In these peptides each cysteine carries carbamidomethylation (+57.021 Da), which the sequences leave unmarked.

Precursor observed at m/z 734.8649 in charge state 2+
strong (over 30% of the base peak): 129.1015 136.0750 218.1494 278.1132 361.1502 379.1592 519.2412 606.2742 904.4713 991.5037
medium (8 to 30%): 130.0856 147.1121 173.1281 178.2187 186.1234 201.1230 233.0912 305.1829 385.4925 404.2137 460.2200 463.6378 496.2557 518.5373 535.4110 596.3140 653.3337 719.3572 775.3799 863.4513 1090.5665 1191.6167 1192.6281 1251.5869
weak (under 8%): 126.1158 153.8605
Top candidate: YNTVSGKLSN(+0.98)ADAK, very high
Calculated mass: 1467.7205 Da
Precursor error: -3.6 ppm
Matched intensity: 86%
Cleavages seen: 11 of 13
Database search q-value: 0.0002
Source protein: Porin (Fjoh_1779, A5FJ03)
Protein positions: 406-419
Order not fixed by the main ion series: G6-K7, A11-D12
Peaks accounted for:
991.5037  y10+
218.1494  y2+
278.1132  b2+
361.1502  b3-H2O+
136.0750  Y immonium
129.1015  y1-H2O+
904.4713  y9+
519.2412  y5+
606.2742  y6+
379.1592  b3+
1090.5665  y11+
147.1121  y1+
719.3572  y7+
596.3140  y12++
404.2137  y4+
1251.5869  b12+
1192.6281  y12+ 13C
201.1230  y2-NH3+
1191.6167  y12+
460.2200  b4-H2O+
653.3337  y13++
130.0856  y1-NH3+
496.2557  y10++
863.4513  b8+
186.1234  int GK

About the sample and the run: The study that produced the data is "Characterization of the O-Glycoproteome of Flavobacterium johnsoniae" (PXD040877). organism=Flavobacterium johnsoniae UW101. Experimental condition: strain: UW101; extract: SDS-PAGE gel bands, trypsin digest. Proteolysis was carried out with trypsin. Mass spectrometer: Orbitrap Fusion Lumos.